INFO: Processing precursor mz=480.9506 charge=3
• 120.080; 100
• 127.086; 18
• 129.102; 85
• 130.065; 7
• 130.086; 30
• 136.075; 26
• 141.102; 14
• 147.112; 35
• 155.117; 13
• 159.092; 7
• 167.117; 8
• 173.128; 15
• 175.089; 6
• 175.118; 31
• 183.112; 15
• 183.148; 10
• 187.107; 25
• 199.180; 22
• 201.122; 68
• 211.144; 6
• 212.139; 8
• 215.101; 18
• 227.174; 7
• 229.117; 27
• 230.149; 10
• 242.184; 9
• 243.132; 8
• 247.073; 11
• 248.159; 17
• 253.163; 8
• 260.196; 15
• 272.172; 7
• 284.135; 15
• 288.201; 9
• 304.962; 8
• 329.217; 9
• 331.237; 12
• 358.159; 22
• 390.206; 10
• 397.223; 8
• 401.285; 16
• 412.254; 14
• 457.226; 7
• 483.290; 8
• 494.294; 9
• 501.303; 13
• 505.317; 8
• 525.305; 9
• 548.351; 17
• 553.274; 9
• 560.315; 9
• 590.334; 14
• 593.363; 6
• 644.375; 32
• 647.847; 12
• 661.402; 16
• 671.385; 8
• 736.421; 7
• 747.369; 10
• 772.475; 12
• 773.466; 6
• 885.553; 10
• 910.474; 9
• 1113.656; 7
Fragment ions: 129.102 y1-18; 147.112 y1; 644.375 y5; 130.086 y1-17; 187.107 a2; 358.159 int N(deam)LE; 215.101 b2; 248.159 y2; 772.475 y6; 885.553 y7; 230.149 y2-18; 397.223 int PWI; 671.385 y11^2+; 457.226 b4; 159.092 imm(W); 1113.656 y9
Candidates, best first: {"VN(deam)LEVIKPWITK": "confident, 99%"}
PTMs: deamidation on N2; Calculated monoisotopic mass: 1439.8388 Da; Explained intensity: 32%; From protein: Serine/arginine repetitive matrix protein 1 (Srrm1, Q52KI8); Protein's organism: Mus musculus; Measured neutral mass: 1439.830 Da; Residues whose order the peaks leave open: P8-I10

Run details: Origin (species): Mus musculus. Sample details: material: male germ cells; fraction: fraction 5. Digest: trypsin. Which instrument and fragmentation? Q Exactive HF and HCD.